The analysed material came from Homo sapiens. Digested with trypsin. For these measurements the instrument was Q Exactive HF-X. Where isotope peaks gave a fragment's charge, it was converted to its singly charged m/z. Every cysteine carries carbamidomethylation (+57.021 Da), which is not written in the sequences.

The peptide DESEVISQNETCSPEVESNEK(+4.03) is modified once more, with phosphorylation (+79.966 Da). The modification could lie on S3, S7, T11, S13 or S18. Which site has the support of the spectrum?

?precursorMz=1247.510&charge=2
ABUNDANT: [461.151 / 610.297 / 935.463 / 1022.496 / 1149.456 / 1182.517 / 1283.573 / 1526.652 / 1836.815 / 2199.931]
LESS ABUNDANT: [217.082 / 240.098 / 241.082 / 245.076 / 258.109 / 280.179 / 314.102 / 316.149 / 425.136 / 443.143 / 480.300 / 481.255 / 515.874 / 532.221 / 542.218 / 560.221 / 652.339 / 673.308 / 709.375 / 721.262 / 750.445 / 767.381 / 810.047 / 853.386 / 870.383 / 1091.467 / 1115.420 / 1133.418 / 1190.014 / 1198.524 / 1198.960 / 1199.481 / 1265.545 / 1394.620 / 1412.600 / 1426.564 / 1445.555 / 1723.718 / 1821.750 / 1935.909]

S7 carries the modification: DESEVIS(+79.97)QNETCSPEVESNEK(+4.03). For b4 at 461.151, b5 at 560.221 and y15 at 1821.750, S7 gives a match and placement on S3 gives none. Judged by y11 at 1283.573, y12 at 1412.600 and y13 at 1526.652, the fit is to S7 and not to T11. Modification at S7 explains y9 at 1022.496, y10 at 1182.517 and y13 at 1526.652; modification at S13 does not.

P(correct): 99%
Fragment assignments: {"217.08": "a2", "245.08": "b2", "280.18": "y2", "314.10": "b3-H2O", "316.15": "internal SEV", "443.14": "b4-H2O", "461.15": "b4", "481.26": "y4", "532.22": "a5", "542.22": "b5-H2O", "560.22": "b5", "610.30": "y5", "673.31": "b6", "709.38": "y6", "870.38": "b8-H3PO4", "935.46": "y8", "1022.50": "y9", "1182.52": "y10", "1190.01": "y20²⁺", "1198.52": "precursor-H3PO4²⁺", "1265.55": "y11-H2O", "1283.57": "y11", "1394.62": "y12-H2O", "1412.60": "y12", "1526.65": "y13", "1723.72": "y15-H3PO4", "1821.75": "y15", "1836.82": "y16-H3PO4", "1935.91": "y17-H3PO4"}